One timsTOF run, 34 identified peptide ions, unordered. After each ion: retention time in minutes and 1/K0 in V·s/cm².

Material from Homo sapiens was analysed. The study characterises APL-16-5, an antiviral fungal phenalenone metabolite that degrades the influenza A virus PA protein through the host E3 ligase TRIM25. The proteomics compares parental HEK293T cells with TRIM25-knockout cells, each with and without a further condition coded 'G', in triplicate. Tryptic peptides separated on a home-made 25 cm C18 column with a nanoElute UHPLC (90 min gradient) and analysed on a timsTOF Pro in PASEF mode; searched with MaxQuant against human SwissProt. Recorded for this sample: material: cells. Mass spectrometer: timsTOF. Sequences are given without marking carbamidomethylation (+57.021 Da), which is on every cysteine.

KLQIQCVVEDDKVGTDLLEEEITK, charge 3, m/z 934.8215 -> 1/K0 1.025, RT 65.0 min
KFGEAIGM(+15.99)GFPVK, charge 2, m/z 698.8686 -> 1/K0 0.997, RT 38.5 min
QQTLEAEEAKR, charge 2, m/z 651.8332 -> 1/K0 0.984, RT 7.8 min
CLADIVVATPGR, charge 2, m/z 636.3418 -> 1/K0 0.940, RT 47.2 min
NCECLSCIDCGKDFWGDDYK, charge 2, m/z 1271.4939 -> 1/K0 1.309, RT 50.8 min
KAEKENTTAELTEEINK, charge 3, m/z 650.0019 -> 1/K0 0.860, RT 19.0 min
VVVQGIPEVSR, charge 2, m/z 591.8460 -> 1/K0 0.909, RT 37.8 min
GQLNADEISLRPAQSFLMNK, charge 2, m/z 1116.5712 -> 1/K0 1.294, RT 60.6 min
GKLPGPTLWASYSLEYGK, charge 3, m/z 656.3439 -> 1/K0 0.885, RT 62.1 min
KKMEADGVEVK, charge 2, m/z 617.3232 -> 1/K0 0.935, RT 7.4 min
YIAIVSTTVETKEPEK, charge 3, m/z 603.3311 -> 1/K0 0.919, RT 35.5 min
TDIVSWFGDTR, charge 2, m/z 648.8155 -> 1/K0 0.950, RT 64.5 min
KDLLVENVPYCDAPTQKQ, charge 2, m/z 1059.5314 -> 1/K0 1.220, RT 38.9 min
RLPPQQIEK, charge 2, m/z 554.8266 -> 1/K0 0.889, RT 10.7 min
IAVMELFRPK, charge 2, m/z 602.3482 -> 1/K0 0.957, RT 55.8 min
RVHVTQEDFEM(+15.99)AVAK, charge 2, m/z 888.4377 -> 1/K0 1.141, RT 23.8 min
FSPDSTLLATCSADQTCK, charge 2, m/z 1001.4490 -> 1/K0 1.193, RT 43.5 min
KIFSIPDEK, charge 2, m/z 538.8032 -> 1/K0 0.889, RT 30.0 min
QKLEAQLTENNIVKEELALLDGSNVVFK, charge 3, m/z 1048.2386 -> 1/K0 1.062, RT 80.6 min
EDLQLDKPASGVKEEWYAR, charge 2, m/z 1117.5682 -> 1/K0 1.234, RT 38.0 min
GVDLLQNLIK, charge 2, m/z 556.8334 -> 1/K0 0.891, RT 70.8 min
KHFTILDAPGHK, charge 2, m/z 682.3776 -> 1/K0 0.986, RT 14.8 min
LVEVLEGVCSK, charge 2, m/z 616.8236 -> 1/K0 0.934, RT 42.7 min
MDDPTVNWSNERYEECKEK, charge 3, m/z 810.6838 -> 1/K0 0.972, RT 26.9 min
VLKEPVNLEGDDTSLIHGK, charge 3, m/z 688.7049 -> 1/K0 0.991, RT 38.2 min
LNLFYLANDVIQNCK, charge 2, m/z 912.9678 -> 1/K0 1.140, RT 83.2 min
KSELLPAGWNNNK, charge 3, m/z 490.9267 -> 1/K0 0.789, RT 31.4 min
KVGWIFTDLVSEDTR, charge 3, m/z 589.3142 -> 1/K0 0.830, RT 69.9 min
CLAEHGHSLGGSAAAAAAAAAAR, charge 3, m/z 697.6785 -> 1/K0 1.049, RT 26.0 min
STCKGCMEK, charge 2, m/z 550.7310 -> 1/K0 0.855, RT 4.8 min
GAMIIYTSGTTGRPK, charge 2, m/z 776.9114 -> 1/K0 1.092, RT 25.2 min
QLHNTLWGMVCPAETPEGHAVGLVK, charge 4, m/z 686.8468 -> 1/K0 0.983, RT 58.4 min
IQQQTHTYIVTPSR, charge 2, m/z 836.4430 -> 1/K0 1.086, RT 19.8 min
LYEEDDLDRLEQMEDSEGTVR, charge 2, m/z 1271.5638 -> 1/K0 1.336, RT 54.4 min